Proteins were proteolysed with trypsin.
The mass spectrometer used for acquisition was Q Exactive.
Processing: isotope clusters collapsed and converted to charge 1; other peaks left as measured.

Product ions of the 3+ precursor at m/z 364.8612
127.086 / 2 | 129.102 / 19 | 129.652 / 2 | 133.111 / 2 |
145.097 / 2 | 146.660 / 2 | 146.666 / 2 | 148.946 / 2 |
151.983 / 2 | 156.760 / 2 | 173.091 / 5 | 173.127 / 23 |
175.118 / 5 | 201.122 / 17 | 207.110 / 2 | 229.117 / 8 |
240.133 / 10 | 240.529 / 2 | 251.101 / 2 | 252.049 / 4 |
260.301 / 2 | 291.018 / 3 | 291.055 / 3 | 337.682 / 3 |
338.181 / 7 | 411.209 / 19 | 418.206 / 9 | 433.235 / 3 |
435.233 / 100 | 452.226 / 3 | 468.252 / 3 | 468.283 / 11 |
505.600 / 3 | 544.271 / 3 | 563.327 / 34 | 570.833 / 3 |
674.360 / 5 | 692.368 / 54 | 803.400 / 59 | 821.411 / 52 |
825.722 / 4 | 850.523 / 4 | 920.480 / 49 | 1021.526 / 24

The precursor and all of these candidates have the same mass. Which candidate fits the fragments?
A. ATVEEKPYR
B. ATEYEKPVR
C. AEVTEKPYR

Answer: A (ATVEEKPYR). Compare the matched b and y ions: 10 for A, 4 for B and 6 for C.

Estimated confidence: 99%
Labelled peaks: [(145.10, "a_2"), (173.09, "b_2"), (173.13, "internal-TV-CO"), (175.12, "y_1"), (201.12, "internal-TV"), (229.12, "internal-VE"), (337.68, "y_5-H2O²⁺"), (338.18, "y_2"), (411.21, "y_6²⁺"), (418.21, "y_3-NH3"), (435.23, "y_3"), (452.23, "y_7-NH3²⁺"), (563.33, "y_4"), (674.36, "y_5-H2O"), (692.37, "y_5"), (803.40, "y_6-H2O"), (821.41, "y_6"), (920.48, "y_7"), (1021.53, "y_8")]